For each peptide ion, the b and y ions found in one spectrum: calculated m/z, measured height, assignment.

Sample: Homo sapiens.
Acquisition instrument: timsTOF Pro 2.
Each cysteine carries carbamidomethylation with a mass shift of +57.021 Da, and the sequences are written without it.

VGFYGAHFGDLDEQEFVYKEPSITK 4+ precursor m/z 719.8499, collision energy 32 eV
248.160,95 (y2)
304.166,56 (b3)
366.677,42 (b7++)
483.269,72 (y8++)
526.235,27 (b10++)
532.803,14 (y9++)
545.329,76 (y5)
606.337,13 (y10++)
670.858,79 (y11++)
674.372,38 (y6)
732.346,48 (b7)
799.409,100 (y13++)
802.467,28 (y7)
833.363,16 (b15++)
856.923,47 (y14++)
879.415,14 (b8)
913.465,14 (y15++)
956.431,47 (b17++)
965.530,49 (y8)
999.489,26 (y17++)
1064.599,55 (y9)
1073.023,48 (y18++)
1141.552,73 (y19++)
1177.071,32 (y20++)
1205.582,33 (y21++)
1211.667,24 (y10)
1279.574,29 (b12)
1340.710,12 (y11)

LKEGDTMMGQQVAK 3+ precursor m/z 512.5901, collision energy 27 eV
317.218,18 (y3)
322.666,20 (b6++)
371.229,10 (b3)
381.202,8 (y7++)
388.186,21 (b7++)
428.250,21 (b4)
445.277,16 (y4)
482.217,4 (b9++)
543.277,23 (b5)
573.336,22 (y5)
630.357,100 (y6)
644.325,45 (b6)
711.839,17 (y13++)
761.397,41 (y7)
775.365,18 (b7)
892.438,15 (y8)
963.427,14 (b9)
993.486,20 (y9)
1294.577,4 (y12)

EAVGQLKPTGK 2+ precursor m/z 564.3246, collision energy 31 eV
201.087,18 (b2)
305.182,23 (y3)
402.235,100 (y4)
485.235,12 (b5)
530.330,36 (y5)
598.320,23 (b6)
643.414,84 (y6)
771.472,44 (y7)
823.467,27 (b8)
828.494,37 (y8)
927.562,19 (y9)
981.536,5 (b10)

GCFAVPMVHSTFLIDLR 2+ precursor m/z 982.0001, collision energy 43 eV
288.203,13 (y2)
365.128,76 (b3)
403.230,49 (y3)
436.165,100 (b4)
535.233,45 (b5)
629.398,13 (y5)
763.327,37 (b7)
877.514,49 (y7)
999.454,11 (b9)
1101.605,44 (y9)
1428.767,53 (y12)

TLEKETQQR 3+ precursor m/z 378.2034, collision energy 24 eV
303.178,41 (y2)
395.214,38 (y6++)
431.236,49 (y3)
459.736,29 (y7++)
516.278,36 (y8++)
532.284,52 (y4)
661.326,100 (y5)
789.421,9 (y6)
918.464,51 (y7)

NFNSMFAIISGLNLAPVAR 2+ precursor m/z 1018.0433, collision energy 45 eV
442.277,93 (y4)
513.314,100 (y5)
740.441,77 (y7)
741.302,93 (b6)
812.340,23 (b7)
910.547,39 (y9)
997.579,26 (y10)
1110.663,64 (y11)
1125.540,87 (b10)
1223.747,71 (y12)
1295.645,20 (b12)
1441.853,79 (y14)
1522.772,20 (b14)

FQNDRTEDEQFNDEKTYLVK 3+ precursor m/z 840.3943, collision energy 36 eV
359.265,54 (y3)
522.329,34 (y4)
555.295,31 (y9++)
568.236,67 (b9++)
623.376,27 (y5)
628.830,100 (y10++)
632.265,33 (b10++)
692.859,54 (y11++)
820.335,47 (b13++)
891.396,10 (b7)
1109.584,59 (y9)
1122.524,60 (y18++)
1263.524,23 (b10)
1384.711,46 (y11)

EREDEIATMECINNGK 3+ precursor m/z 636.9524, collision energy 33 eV
318.177,100 (y3)
415.194,62 (b3)
432.220,94 (y4)
472.720,43 (b8++)
530.221,28 (b4)
545.304,21 (y5)
602.761,69 (b10++)
625.797,45 (y11++)
659.263,76 (b5)
705.335,22 (y6)
772.347,20 (b6)
834.377,21 (y7)
843.384,34 (b7)
944.432,39 (b8)
965.418,32 (y8)
1066.466,19 (y9)
1137.503,32 (y10)
1204.515,48 (b10)

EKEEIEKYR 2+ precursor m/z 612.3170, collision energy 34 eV
387.187,60 (b3)
466.277,23 (y3)
595.320,89 (y4)
708.404,100 (y5)
966.489,72 (y7)

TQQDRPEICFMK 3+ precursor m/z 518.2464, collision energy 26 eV
293.130,100 (y4++)
425.222,47 (y3)
484.743,64 (b8++)
564.759,10 (b9++)
585.252,48 (y4)
598.284,87 (y9++)
662.313,50 (y10++)
698.336,42 (y5)
726.342,42 (y11++)

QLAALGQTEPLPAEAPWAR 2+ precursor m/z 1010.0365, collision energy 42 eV
497.308,100 (b5)
554.330,32 (b6)
600.325,12 (y5)
729.368,12 (y6)
783.436,60 (b8)
800.405,14 (y7)
897.458,47 (y8)
1009.531,72 (b10)
1010.542,50 (y9)
1107.595,58 (y10)
1122.615,43 (b11)
1236.637,24 (y11)
1522.765,33 (y14)